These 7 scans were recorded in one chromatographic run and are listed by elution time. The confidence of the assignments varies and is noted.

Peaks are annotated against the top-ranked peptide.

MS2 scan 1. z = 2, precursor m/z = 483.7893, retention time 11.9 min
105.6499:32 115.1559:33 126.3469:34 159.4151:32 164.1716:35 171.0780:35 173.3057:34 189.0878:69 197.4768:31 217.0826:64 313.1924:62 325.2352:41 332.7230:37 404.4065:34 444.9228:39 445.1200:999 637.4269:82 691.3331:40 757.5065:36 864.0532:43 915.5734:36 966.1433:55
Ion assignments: no assignments
Match: no reliable match

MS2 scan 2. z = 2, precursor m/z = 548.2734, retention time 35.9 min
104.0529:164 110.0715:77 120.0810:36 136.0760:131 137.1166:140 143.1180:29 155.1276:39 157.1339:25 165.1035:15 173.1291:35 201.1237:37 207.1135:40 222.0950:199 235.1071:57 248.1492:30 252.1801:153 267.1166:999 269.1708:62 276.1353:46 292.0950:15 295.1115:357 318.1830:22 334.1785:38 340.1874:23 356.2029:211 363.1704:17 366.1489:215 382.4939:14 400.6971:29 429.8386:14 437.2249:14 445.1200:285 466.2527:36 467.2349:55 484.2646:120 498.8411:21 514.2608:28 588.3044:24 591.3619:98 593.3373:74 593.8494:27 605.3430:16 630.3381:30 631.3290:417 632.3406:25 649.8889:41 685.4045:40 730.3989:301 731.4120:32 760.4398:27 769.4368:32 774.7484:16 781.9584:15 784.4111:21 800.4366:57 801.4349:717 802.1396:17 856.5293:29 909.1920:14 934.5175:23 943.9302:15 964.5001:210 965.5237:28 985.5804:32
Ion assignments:
155.1276 y1
269.1708 y3
356.2029 y4
484.2646 y5
631.3290 y6
730.3989 y7
801.4349 y8
964.5001 y9
295.1115 b2
366.1489 b3
137.1166 y1-H2O
466.2527 y5-H2O
467.2349 y5-NH3
784.4111 y8-NH3
267.1166 a2
207.1135 internal-YA-CO
235.1071 internal-YA
276.1353 internal-FQ
318.1830 internal-AVF
334.1785 internal-YAV
104.0529 immonium M
120.0810 immonium F
136.0760 immonium Y
Match: MYAVFQSGGK[Label:13C(6)15N(2)] 99%
Formula: C43[13C]6H74N10[15N]2O14S
Precursor error: +1.1 ppm
Protein: Large ribosomal subunit protein bL21 (rplU, P0AG49)

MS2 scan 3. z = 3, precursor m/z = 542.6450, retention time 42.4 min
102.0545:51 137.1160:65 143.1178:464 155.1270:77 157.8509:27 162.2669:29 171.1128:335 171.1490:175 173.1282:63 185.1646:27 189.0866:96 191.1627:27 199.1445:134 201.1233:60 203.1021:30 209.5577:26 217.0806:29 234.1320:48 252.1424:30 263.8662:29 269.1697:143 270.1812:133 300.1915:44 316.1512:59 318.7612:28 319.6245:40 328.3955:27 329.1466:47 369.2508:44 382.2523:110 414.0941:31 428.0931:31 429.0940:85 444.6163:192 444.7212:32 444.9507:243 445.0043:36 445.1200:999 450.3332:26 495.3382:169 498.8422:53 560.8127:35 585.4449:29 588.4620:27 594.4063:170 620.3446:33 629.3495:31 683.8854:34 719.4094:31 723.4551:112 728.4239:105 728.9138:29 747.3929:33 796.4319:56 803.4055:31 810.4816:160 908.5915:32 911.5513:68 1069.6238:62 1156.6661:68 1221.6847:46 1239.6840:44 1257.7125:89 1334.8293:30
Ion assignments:
155.1270 y1
269.1697 y2
382.2523 y3
495.3382 y4
594.4063 y5
723.4551 y6
810.4816 y7
171.1128 b2
270.1812 b3
369.2508 b4
137.1160 y1-H2O
252.1424 y2-NH3
719.4094 y14-H2O^2
143.1178 a2
300.1915 internal-VVT
316.1512 internal-SEV
102.0545 immonium E
Match: AVVVTSGTTSEVLLNK[Label:13C(6)15N(2)] 99%
Formula: C64[13C]6H124N16[15N]2O25
Precursor error: +0.3 ppm
Protein: Glutamate/aspartate import solute-binding protein (gltI, P37902)

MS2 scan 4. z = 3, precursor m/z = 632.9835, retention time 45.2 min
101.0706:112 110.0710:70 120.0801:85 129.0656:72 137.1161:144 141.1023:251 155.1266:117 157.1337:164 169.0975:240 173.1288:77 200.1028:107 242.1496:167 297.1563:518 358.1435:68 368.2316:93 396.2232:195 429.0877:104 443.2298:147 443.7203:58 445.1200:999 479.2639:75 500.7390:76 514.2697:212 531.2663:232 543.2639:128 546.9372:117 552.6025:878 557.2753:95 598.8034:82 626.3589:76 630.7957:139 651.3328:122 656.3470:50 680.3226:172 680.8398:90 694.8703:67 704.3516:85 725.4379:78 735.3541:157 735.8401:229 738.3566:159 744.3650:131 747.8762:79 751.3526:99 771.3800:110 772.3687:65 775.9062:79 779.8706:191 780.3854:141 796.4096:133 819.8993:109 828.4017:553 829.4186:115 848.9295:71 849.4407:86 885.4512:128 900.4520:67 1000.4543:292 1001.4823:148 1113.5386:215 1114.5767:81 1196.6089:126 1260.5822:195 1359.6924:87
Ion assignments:
155.1266 y1
443.2298 y4
514.2697 y5
651.3328 y6
738.3566 y7
1000.4543 y9
500.7390 y9^2
1113.5386 y10
557.2753 y10^2
1260.5822 y11
630.7957 y11^2
680.3226 y12^2
744.3650 y13^2
779.8706 y14^2
552.6025 y15^3
129.0656 b2
242.1496 b3
828.4017 b16^2
137.1161 y1-H2O
735.3541 y13-H2O^2
735.8401 y13-NH3^2
747.8762 y14-CH4SO^2
819.8993 y15-NH3^2
101.0706 a2
297.1563 internal-PAQ
396.2232 internal-PAQV
110.0710 immonium H
120.0801 immonium F
Match: AGLPAQVM[Oxidation]IDFSHANSSK[Label:13C(6)15N(2)] 99%
Formula: C75[13C]6H129N21[15N]2O27S
Precursor error: -0.2 ppm
Protein: Phospho-2-dehydro-3-deoxyheptonate aldolase, Phe-sensitive (aroG, P0AB92)

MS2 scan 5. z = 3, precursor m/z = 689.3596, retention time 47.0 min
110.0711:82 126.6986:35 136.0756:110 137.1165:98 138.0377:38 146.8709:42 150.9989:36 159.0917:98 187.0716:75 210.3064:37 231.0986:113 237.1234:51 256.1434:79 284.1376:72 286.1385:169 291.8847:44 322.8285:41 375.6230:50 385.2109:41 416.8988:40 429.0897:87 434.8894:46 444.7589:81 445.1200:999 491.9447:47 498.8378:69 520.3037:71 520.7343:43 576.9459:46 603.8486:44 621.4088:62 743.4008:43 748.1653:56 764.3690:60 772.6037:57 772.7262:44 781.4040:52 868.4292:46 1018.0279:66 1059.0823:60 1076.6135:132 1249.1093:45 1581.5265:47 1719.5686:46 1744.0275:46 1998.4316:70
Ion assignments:
520.3037 y4
187.0716 b2
286.1385 b3
385.2109 b4
137.1165 y1-H2O
110.0711 immonium H
136.0756 immonium Y
Match: ADVVTYNQVTDVQILHDK[Label:13C(6)15N(2)] 60%

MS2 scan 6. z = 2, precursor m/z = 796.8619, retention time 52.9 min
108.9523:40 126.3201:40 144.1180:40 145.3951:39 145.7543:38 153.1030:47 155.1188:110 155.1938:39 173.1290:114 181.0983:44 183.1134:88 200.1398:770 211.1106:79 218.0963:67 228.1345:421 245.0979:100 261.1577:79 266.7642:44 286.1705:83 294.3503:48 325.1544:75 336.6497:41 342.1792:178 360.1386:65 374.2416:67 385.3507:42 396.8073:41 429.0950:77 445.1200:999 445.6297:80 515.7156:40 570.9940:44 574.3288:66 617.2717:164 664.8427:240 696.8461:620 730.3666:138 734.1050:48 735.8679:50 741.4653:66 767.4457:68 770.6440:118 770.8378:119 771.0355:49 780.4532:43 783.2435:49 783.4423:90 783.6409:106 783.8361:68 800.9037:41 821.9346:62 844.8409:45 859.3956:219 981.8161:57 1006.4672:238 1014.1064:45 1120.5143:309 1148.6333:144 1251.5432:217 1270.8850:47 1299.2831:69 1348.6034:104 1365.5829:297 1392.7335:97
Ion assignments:
286.1705 y2
617.2717 y5
730.3666 y6
859.3956 y7
1006.4672 y8
1120.5143 y9
1251.5432 y10
1365.5829 y11
228.1345 b2
342.1792 b3
211.1106 b2-NH3
325.1544 b3-NH3
200.1398 a2
Match: NLNMNFELSDEMK[Label:13C(6)15N(2)] 99%
Formula: C60[13C]6H105N15[15N]2O24S2
Precursor error: -0.6 ppm
Protein: Glutamate/aspartate import solute-binding protein (gltI, P37902)

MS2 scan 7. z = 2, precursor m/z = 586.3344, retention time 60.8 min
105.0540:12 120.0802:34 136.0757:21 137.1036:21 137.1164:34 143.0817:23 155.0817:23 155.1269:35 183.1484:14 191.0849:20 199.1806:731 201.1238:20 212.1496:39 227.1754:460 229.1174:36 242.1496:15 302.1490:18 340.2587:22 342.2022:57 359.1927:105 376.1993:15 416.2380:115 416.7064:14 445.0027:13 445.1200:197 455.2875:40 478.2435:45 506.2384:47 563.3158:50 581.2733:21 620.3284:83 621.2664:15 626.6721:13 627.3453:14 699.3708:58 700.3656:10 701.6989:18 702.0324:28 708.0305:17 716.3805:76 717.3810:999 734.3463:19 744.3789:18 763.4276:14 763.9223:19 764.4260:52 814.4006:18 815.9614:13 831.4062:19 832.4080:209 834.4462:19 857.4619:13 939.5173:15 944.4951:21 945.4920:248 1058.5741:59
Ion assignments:
155.1269 y1
212.1496 y2
416.2380 y4
620.3284 y6
717.3810 y7
359.1927 y7^2
832.4080 y8
416.7064 y8^2
945.4920 y9
1058.5741 y10
227.1754 b2
340.2587 b3
455.2875 b4
137.1164 y1-H2O
814.4006 y8-H2O
199.1806 a2
155.0817 internal-PG
201.1238 internal-LD-CO
229.1174 internal-LD
302.1490 internal-PGF
342.2022 internal-LLD
506.2384 internal-PGFGF
120.0802 immonium F
Match: LLLDPGFGFGK[Label:13C(6)15N(2)] 99%
Formula: C51[13C]6H86N10[15N]2O14
Precursor error: +1.2 ppm
Protein: Dihydropteroate synthase (folP, P0AC13)

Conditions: This one is from Escherichia coli. The sample was digested using trypsin. Spectra from LTQ Orbitrap Elite, fragmentation method HCD.